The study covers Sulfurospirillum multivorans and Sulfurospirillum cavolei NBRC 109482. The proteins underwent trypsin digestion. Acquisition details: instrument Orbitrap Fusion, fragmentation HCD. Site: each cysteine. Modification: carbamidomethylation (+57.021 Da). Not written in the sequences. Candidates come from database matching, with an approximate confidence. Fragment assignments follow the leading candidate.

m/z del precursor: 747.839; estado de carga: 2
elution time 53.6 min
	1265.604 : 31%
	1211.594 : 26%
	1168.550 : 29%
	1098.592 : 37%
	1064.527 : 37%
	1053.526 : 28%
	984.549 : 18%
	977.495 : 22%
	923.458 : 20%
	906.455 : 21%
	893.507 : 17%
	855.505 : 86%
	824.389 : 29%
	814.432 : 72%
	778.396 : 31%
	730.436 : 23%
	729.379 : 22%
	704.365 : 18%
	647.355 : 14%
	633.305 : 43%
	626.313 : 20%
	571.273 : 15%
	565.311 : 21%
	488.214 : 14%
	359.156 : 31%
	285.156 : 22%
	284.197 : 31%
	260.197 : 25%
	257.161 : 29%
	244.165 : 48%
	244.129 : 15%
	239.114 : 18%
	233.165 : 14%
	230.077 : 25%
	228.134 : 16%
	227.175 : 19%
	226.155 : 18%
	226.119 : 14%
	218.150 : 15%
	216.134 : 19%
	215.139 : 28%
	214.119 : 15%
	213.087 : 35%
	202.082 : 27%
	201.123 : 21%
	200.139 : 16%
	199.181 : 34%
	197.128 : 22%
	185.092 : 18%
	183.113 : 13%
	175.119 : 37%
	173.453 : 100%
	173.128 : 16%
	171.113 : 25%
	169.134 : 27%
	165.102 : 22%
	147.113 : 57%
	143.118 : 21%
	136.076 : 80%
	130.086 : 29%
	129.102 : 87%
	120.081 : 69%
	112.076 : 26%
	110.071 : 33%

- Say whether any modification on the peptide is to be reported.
  No reportable modification.

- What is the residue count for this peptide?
  Length: 12 residues.

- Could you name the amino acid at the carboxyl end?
  It is lysine (K).

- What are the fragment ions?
  147.113 (y1) | 260.197 (y2) | 647.355 (y5) | 778.396 (y6) | 906.455 (y7) | 1053.526 (y8) | 1168.550 (y9) | 1265.604 (y10) | 633.305 (y10(2+)) | 230.077 (b2) | 129.102 (y1-H2O) | 130.086 (y1-NH3) | 202.082 (a2) | 488.214 (internal PDFQ) | 120.081 (immonium F)

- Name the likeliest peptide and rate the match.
  NDPDFQMQQMLK (prob. 99%)
Likely interfering peptide: GGGLFSYPATSDVPK, charge 2, m/z 748.38; its peaks: 244.165 (y2) | 285.156 (b4) | 814.432 (y8) | 977.495 (y9) | 1064.527 (y10) | 1211.594 (y11)